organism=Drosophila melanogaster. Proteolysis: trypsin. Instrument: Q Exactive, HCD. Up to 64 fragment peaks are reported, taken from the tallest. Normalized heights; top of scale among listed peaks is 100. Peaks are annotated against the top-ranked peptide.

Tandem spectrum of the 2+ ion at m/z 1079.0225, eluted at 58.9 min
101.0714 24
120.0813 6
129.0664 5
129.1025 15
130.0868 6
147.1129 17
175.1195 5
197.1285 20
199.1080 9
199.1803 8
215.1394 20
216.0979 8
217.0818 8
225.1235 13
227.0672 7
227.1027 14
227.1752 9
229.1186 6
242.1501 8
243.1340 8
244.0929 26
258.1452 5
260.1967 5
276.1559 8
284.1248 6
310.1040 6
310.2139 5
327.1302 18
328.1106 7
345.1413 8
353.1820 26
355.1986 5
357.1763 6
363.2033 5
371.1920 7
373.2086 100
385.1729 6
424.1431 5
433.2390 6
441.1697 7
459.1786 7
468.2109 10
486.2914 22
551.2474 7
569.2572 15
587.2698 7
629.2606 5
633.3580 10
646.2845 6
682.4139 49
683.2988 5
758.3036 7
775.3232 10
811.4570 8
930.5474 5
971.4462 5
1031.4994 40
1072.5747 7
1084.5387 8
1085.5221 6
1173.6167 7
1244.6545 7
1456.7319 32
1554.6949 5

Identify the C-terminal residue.
Lysine, symbol K.

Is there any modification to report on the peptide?
No reportable modification.

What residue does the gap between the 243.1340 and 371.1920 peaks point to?
The two peaks differ by 128.0580; this matches glutamine (Q), residue mass 128.0586.

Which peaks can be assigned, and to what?
147.1129 y1 | 276.1559 y2 | 373.2086 y3 | 486.2914 y4 | 682.4139 y6 | 811.4570 y7 | 1072.5747 y9 | 1173.6167 y10 | 1244.6545 y11 | 1456.7319 y13 | 243.1340 b2 | 371.1920 b3 | 587.2698 b5 | 129.1025 y1-H2O | 130.0868 y1-NH3 | 258.1452 y2-H2O | 355.1986 y3-H2O | 225.1235 b2-H2O | 353.1820 b3-H2O | 468.2109 b4-H2O | 569.2572 b5-H2O | 683.2988 b6-H2O | 215.1394 a2 | 197.1285 internal PV | 199.1080 internal EP-CO | 216.0979 internal TN | 217.0818 internal DT | 227.1027 internal EP | 242.1501 internal IQ | 244.0929 internal QD | 284.1248 internal PDA | 310.2139 internal PVL | 327.1302 internal NPD | 345.1413 internal QDT | 357.1763 internal IQD | 385.1729 internal PDAT | 646.2845 internal PDATNF | 101.0714 immonium Q | 120.0813 immonium F

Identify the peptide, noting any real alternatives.
EIQDTNPDATNFEPVLPEK
Conf.: 0.99
Alternative assignments: none

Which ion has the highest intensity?
The ion observed at m/z 373.2086 is y3. It represents the last 3 residues (PEK), charge 1+.

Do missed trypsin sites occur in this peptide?
None were missed.